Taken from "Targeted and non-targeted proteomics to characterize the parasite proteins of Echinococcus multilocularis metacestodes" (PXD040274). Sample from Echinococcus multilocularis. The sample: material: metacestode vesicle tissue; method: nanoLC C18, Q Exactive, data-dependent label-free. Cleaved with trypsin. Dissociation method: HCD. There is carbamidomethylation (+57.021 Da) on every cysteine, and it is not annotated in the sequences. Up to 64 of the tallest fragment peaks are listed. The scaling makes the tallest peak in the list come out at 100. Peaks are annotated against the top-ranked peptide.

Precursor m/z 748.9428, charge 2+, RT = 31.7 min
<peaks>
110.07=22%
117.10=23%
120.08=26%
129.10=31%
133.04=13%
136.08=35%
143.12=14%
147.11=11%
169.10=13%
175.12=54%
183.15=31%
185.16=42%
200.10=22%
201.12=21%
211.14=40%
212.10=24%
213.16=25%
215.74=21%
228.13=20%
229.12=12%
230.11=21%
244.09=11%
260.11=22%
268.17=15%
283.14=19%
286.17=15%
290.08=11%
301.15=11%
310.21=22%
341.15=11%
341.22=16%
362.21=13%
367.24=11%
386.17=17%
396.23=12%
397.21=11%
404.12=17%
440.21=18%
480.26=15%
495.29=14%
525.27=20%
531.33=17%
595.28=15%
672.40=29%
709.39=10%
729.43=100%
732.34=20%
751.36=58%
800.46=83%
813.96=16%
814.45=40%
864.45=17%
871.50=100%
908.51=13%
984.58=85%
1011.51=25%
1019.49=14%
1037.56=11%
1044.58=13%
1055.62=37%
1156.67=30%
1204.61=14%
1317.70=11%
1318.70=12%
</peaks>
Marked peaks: 175.12 [y1] | 672.40 [y6] | 729.43 [y7] | 800.46 [y8] | 871.50 [y9] | 984.58 [y10] | 1055.62 [y11] | 1156.67 [y12] | 213.16 [b2] | 341.22 [b3] | 495.29 [b5-H2O] | 185.16 [a2] | 200.10 [internal AAG] | 268.17 [internal TAL-H2O] | 283.14 [internal QTA-H2O] | 286.17 [internal TAL] | 301.15 [internal QTA]
ID: LVQTALAAGPTVLSR, probability 0.99
Modified residues: none | Chemical formula: C66H117N19O20 | Theoretical neutral mass: 1495.8722 Da | Bond coverage: 9 of 14 | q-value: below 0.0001 | Protein: Glutathione synthetase (EmuJ_000700600, A0A068YBB2) | Species: Echinococcus multilocularis | Measured neutral mass: 1495.871 Da | Residues the ladder does not order: L1-V2, P10-S14
Probably co-isolated: VGDNVFLPEYGGTK, charge 2, m/z 748.37; its peaks: 147.11 [y1] | 362.21 [y4] | 386.17 [b4] | 525.27 [y5] | 751.36 [y7] | 1011.51 [y9]